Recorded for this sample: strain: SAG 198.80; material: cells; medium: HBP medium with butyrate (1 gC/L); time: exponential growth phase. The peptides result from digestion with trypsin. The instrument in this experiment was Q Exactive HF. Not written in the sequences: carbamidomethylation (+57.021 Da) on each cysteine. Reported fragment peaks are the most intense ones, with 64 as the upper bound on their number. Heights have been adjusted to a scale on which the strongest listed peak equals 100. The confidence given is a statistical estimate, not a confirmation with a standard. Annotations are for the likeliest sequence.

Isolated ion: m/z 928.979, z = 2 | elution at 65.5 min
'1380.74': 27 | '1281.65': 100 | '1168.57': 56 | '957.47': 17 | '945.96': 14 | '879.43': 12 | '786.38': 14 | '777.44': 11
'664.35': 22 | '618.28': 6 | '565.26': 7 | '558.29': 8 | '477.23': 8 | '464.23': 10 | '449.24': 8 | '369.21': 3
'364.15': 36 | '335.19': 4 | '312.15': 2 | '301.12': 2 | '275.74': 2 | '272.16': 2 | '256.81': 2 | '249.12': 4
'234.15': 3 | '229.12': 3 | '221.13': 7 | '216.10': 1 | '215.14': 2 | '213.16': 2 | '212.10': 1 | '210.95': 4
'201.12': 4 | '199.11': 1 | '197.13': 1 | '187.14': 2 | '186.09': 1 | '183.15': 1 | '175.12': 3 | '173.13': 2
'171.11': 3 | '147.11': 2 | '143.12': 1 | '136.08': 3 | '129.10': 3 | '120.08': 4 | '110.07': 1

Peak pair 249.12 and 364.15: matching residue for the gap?
For a gap of 115.03, the match is aspartate (D), with residue mass 115.03.

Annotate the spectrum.
120.08 -> imm. F; 129.10 -> y1-H2O; 147.11 -> y1; 173.13 -> internal LS-CO; 201.12 -> internal LS; 213.16 -> internal LV; 221.13 -> a2; 229.12 -> internal DL; 249.12 -> b2; 335.19 -> y3; 364.15 -> b3; 464.23 -> y4; 477.23 -> b4; 558.29 -> b5-H2O; 664.35 -> y6; 777.44 -> y7; 1168.57 -> y10; 1281.65 -> y11; 1380.74 -> y12

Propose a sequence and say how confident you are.
TFDLVIEDFLSLESTK (almost certain, 99%)

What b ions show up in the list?
b2, b3 and b4.

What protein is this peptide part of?
Glucokinase (PPAR00522_LOCUS4060, A0A7S0UVV6, Polytomella parva), residues 92 to 107 (shared; other genes: 1).